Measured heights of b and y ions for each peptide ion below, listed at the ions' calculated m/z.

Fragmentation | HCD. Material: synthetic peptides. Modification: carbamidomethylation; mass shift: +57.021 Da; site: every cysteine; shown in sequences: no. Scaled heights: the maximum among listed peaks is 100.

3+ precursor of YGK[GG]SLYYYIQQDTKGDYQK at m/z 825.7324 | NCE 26
  147.113: 8 = y1
  221.092: 2 = b2
  275.171: 2 = y2
  420.217: 2 = y7++
  438.235: 11 = y3
  463.230: 39 = b3
  495.240: 2 = b7++
  541.759: 4 = y9++
  550.262: 8 = b4
  576.772: 2 = b8++
  605.789: 9 = y10++
  610.283: 11 = y5
  662.331: 15 = y11++
  663.346: 14 = b5
  738.378: 4 = y6
  743.862: 14 = y12++
  826.409: 100 = b6
  839.426: 8 = y7
  906.926: 34 = y14++
  954.453: 13 = y8
  963.468: 26 = y15++
  989.473: 15 = b7
  1006.984: 71 = y16++
  1019.481: 10 = b16++
  1082.511: 16 = y9
  1128.053: 7 = y17++
  1152.536: 13 = b8
  1156.563: 11 = y18++
  1165.042: 3 = b18++
  1210.570: 14 = y10
  1265.620: 7 = b9
  1323.654: 7 = y11
  1486.717: 5 = y12

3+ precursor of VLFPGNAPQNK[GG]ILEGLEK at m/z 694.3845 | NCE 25
  147.113: 1 = y1
  213.160: 33 = b2
  360.228: 9 = b3
  446.261: 2 = y4
  575.304: 6 = y5
  579.330: 1 = y9++
  688.388: 6 = y6
  691.886: 5 = y11++
  727.404: 2 = y12++
  784.426: 1 = y13++
  801.472: 3 = y7
  812.936: 5 = y14++
  861.463: 100 = y15++
  934.997: 44 = y16++
  991.539: 2 = y17++
  1382.764: 3 = y11

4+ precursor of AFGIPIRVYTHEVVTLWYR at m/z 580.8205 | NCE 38
  175.119: 47 = y1
  219.113: 36 = b2
  276.134: 29 = b3
  338.182: 10 = y2
  524.262: 28 = y3
  601.819: 8 = y9++
  637.346: 30 = y4
  644.688: 13 = y15+++
  652.343: 2 = y10++
  692.872: 6 = b12++
  701.390: 2 = y17+++
  738.393: 93 = y5
  837.462: 100 = y6
  861.460: 3 = y13++
  918.002: 3 = y14++
  936.530: 85 = y7
  966.528: 79 = y15++
  1065.573: 51 = y8
  1202.632: 3 = y9
  1303.679: 3 = y10

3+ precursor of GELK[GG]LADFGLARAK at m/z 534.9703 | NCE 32
  147.113: 4 = y1
  187.071: 38 = b2
  218.150: 3 = y2
  223.148: 2 = y4++
  279.690: 9 = y5++
  300.155: 15 = b3
  308.200: 19 = y6++
  374.251: 7 = y3
  381.735: 50 = y7++
  421.224: 1 = b7++
  439.248: 13 = y8++
  445.288: 55 = y4
  474.767: 22 = y9++
  531.309: 39 = y10++
  542.293: 19 = b4
  558.372: 28 = y5
  615.394: 100 = y6
  652.378: 53 = y11++
  655.377: 20 = b5
  708.920: 42 = y12++
  726.414: 4 = b6
  762.462: 37 = y7
  773.441: 1 = y13++
  841.441: 16 = b7
  877.489: 26 = y8
  948.526: 28 = y9
  988.510: 2 = b8
  1045.531: 5 = b9
  1061.610: 20 = y10